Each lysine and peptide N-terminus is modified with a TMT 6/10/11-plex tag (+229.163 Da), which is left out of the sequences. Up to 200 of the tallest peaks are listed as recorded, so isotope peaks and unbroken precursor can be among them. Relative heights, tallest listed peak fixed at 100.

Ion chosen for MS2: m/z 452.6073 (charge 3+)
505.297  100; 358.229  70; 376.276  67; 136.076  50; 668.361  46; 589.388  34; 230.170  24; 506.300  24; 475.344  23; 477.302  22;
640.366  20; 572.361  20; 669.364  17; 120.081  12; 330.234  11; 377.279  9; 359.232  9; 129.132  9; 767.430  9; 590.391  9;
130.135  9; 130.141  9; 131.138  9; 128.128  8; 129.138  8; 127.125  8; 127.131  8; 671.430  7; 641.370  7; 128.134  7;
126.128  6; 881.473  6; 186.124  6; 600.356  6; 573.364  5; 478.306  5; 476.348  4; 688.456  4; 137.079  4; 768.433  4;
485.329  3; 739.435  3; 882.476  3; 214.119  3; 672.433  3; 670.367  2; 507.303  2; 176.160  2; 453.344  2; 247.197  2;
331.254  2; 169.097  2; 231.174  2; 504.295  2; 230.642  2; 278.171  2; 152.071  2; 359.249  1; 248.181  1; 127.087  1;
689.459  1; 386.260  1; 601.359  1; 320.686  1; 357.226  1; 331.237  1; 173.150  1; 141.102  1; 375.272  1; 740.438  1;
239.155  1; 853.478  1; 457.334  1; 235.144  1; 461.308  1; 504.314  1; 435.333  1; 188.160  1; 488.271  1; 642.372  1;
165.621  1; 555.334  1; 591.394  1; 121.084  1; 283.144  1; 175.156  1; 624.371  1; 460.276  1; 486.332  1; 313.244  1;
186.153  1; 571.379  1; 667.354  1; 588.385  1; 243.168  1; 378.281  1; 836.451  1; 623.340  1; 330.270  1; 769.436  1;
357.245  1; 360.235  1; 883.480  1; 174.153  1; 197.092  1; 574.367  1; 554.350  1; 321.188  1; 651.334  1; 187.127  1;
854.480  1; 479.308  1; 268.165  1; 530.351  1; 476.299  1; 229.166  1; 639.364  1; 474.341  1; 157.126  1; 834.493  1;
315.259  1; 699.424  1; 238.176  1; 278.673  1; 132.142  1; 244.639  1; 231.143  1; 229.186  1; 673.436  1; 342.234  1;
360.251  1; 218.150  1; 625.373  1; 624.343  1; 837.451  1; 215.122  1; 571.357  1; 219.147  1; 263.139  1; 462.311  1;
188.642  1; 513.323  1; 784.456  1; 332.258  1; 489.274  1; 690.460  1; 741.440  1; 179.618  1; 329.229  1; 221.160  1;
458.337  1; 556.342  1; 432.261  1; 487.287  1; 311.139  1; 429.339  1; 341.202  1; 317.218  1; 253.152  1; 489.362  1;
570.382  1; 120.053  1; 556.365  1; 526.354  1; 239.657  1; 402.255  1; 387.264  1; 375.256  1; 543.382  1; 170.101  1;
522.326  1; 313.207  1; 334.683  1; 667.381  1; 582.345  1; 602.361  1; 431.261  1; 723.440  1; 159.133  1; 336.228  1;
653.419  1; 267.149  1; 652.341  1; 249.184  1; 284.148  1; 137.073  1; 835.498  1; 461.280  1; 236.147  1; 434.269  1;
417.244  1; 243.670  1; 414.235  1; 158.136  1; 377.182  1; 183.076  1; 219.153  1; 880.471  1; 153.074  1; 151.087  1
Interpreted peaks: 376.276 y(1), 188.642 y(1)²⁺, 475.344 y(2), 238.176 y(2)²⁺, 589.388 y(3), 688.456 y(4), 358.229 b(1), 505.297 b(2), 668.361 b(3), 767.430 b(4), 881.473 b(5), 359.249 y(1)-NH3, 457.334 y(2)-H2O, 571.379 y(3)-H2O, 572.361 y(3)-NH3, 671.430 y(4)-NH3, 834.493 y(5)-NH3, 487.287 b(2)-H2O, 488.271 b(2)-NH3, 651.334 b(3)-NH3, 330.234 a(1), 477.302 a(2), 640.366 a(3), 739.435 a(4), 853.478 a(5), 186.124 int(VN-CO), 214.119 int(VN), 235.144 int(YV-CO), 263.139 int(YV), 283.144 int(FY-CO), 311.139 int(FY), 377.182 int(YVN), 120.081 imm. F, 136.076 imm. Y, 230.170 intact tag, 126.128 reporter ion, 127.125 reporter ion, 127.131 reporter ion, 128.128 reporter ion, 128.134 reporter ion, 129.132 reporter ion, 129.138 reporter ion, 130.135 reporter ion, 130.141 reporter ion, 131.138 reporter ion, 121.084 imm. F iso1, 132.142 reporter ion iso1, 137.079 imm. Y iso1, 187.127 int(VN-CO) iso1, 215.122 int(VN) iso1, 231.174 intact tag iso1, 236.147 int(YV-CO) iso1, 284.148 int(FY-CO) iso1, 331.237 a(1) iso1, 359.232 b(1) iso1, 360.235 b(1) iso2, 360.251 y(1)-NH3 iso1, 377.279 y(1) iso1, 378.281 y(1) iso2, 458.337 y(2)-H2O iso1, 476.348 y(2) iso1, 478.306 a(2) iso1, 479.308 a(2) iso2, 489.274 b(2)-NH3 iso1, 506.300 b(2) iso1, 507.303 b(2) iso2, 573.364 y(3)-NH3 iso1, 574.367 y(3)-NH3 iso2, 590.391 y(3) iso1, 591.394 y(3) iso2, 641.370 a(3) iso1, 642.372 a(3) iso2, 652.341 b(3)-NH3 iso1, 669.364 b(3) iso1, 670.367 b(3) iso2, 672.433 y(4)-NH3 iso1, 673.436 y(4)-NH3 iso2, 689.459 y(4) iso1, 690.460 y(4) iso2, 740.438 a(4) iso1, 741.440 a(4) iso2, 768.433 b(4) iso1, 769.436 b(4) iso2, 835.498 y(5)-NH3 iso1, 854.480 a(5) iso1, 882.476 b(5) iso1, 883.480 b(5) iso2
Best match: QFYVNVK
How sure: 0.99
Precursor error: -1.0 ppm
Explained intensity: 92%
Backbone bonds with an ion: 6 of 6
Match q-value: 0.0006
Measured neutral mass: 1354.800 Da

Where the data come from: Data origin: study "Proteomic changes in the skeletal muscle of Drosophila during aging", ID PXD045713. The sample originates from Drosophila melanogaster. Experimental condition: run type: fraction series; strain: w1118; material: thorax (skeletal muscle), male; mixed conditions: age 1 week and 8 weeks; fraction: 7. Proteins were proteolysed with trypsin. The peptide ions were fragmented by HCD; the mass spectrometer was Orbitrap Fusion.